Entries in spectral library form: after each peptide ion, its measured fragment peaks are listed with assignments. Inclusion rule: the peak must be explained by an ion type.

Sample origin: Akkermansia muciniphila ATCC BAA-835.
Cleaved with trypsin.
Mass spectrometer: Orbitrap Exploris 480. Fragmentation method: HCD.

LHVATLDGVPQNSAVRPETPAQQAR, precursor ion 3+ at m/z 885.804
110.071, 9 imm. H | 175.119, 5 y1 | 209.140, 4 int(HV-CO)
223.155, 14 a2 | 237.136, 5 int(HV) | 251.150, 99 b2
308.174, 3 int(HVA) | 350.218, 65 b3 | 421.256, 17 b4
494.312, 2 a5 | 504.293, 12 b5-H2O | 522.305, 10 b5
617.376, 10 b6-H2O | 635.389, 9 b6 | 750.415, 9 b7
771.409, 6 y7 | 807.442, 5 b8 | 866.944, 4 y16-NH3++
875.455, 81 y16++ | 878.509, 4 a9 | 879.803, 10 prec-H2O+++
888.496, 2 b9-H2O | 906.505, 18 b9 | 924.989, 5 y17++
953.499, 70 y18++ | 997.512, 6 y9 | 1011.011, 48 y19++
1067.561, 32 y20++ | 1109.065, 3 y21-H2O++ | 1109.565, 5 y21-NH3++
1118.083, 51 y21++ | 1144.589, 5 y22-H2O++ | 1145.094, 10 y22-NH3++
1153.599, 100 y10 | 1194.123, 5 y23-H2O++ | 1194.620, 9 y23-NH3++
1203.133, 85 y23++
Probability correct: 99%

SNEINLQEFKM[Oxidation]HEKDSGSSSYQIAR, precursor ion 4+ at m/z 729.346
101.071, 9 imm. Q | 136.075, 40 imm. Y | 174.087, 14 a2
175.119, 20 y1 | 185.056, 30 b2-NH3 | 200.139, 15 int(IN-CO)
202.082, 89 b2 | 228.134, 13 int(IN) | 244.093, 10 int(NE)
246.156, 19 y2 | 314.098, 27 b3-NH3 | 325.685, 10 y5++
331.125, 67 b3 | 339.166, 9 int(NEI-H2O) | 357.177, 9 int(NEI)
359.240, 44 y3 | 427.183, 9 b4-NH3 | 470.270, 12 y4-NH3
487.299, 68 y4 | 649.820, 9 y12++ | 650.361, 42 y5
714.339, 7 y13++ | 737.395, 29 y6 | 748.683, 12 y19+++
782.870, 9 y14++ | 786.380, 22 y20+++ | 824.400, 100 y21+++
862.089, 54 y22+++ | 905.103, 59 y23+++ | 920.438, 9 y16++
968.475, 13 y9 | 993.966, 14 y17++ | 1026.496, 8 y18-CH4SO++
1055.509, 21 y10 | 1058.494, 19 y18++ | 1090.522, 9 y19-CH4SO++
1114.009, 15 y19-NH3++ | 1122.525, 15 y19++ | 1170.537, 21 y11
1179.057, 8 y20++ | 1298.636, 8 y12
Probability correct: 99%

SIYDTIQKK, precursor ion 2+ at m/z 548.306
129.102, 48 y1-H2O | 130.086, 11 y1-NH3 | 136.076, 19 imm. Y
147.113, 16 y1 | 173.128, 100 a2 | 201.123, 34 b2
448.247, 16 y7++ | 617.402, 8 y5 | 732.429, 18 y6
895.488, 43 y7
Probability correct: 98%